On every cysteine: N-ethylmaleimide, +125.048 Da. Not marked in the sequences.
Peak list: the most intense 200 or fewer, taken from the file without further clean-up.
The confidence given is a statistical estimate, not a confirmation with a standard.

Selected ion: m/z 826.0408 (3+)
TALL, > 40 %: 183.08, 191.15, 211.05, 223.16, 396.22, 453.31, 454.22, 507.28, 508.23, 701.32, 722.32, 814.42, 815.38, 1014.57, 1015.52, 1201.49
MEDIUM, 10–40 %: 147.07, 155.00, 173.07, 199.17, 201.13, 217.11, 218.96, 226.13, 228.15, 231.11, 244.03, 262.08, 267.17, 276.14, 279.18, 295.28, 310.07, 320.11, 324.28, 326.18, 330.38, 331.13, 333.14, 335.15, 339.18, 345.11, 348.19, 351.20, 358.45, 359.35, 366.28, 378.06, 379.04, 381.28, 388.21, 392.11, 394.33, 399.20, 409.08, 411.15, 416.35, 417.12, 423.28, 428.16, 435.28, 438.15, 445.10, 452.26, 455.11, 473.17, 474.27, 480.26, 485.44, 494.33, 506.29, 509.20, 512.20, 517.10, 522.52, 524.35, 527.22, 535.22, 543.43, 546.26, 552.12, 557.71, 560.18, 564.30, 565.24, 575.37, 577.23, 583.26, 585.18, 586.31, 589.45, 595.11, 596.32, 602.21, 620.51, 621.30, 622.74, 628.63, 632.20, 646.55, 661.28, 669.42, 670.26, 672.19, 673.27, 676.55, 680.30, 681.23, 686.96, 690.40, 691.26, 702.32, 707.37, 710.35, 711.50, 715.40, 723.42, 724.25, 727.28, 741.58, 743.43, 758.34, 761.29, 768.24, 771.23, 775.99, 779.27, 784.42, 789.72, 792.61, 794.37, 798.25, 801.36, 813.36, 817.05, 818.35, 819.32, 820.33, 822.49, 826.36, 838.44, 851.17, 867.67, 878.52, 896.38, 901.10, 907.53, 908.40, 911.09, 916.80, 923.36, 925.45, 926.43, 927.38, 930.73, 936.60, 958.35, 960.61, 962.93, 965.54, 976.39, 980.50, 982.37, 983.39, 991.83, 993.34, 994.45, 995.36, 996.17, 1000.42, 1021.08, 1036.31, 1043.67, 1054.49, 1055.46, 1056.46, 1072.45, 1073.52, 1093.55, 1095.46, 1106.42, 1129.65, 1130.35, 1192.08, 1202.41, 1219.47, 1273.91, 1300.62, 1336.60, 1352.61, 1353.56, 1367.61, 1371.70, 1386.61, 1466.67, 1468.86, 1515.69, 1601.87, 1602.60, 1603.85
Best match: AFFGGPGGFSFEASGPGNFFFQFG - firm
Mods: none
Elemental formula: C122H150N26O31
Explained intensity: 13%
Protein match: DnaJ homolog subfamily C member 7 (DNAJC7, Q99615)
Neutral mass: 2475.101 Da
Order not fixed by the main ion series: A1-F3, G7-F9, E12-S14, G15-N18, F23-G24
Identified fragments:
- a2, 191.15
- b2-H2O, 201.13
- y2, 223.16
- b3-H2O, 348.19
- y3, 351.20
- b3, 366.28
- b4, 423.28
- b5, 480.26
- b6, 577.23
- b14^2, 680.30
- y6, 792.61
- precursor-H2O^3, 820.33
- b9, 838.44
- b10, 925.45
- b10+i, 926.43
- b11-H2O or b21-H2O^2, 1054.49
- b11, 1072.45
- b12 or b23^2, 1201.49

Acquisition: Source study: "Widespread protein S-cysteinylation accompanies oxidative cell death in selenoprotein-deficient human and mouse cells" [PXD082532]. The study covers Homo sapiens and Mus musculus. The study asks whether disrupting selenocysteine metabolism upstream of GPX4 drives oxidative cell death, measuring protein S-cysteinylation. PSTK-knockout human HT-1080 cells and Txnrd1-knockout mouse Pfa1 cells were treated with or without buthionine sulfoximine to deplete glutathione, in the presence of liproxstatin-1, and cysteinylated, NEM-capped and unmodified cysteines were quantified in the same run. The sample: extract: in-gel tryptic digest. enzyme=trypsin. Spectra were acquired by HCD fragmentation; the instrument was Orbitrap Fusion Lumos. Fragment tolerance: 0.5 m/z.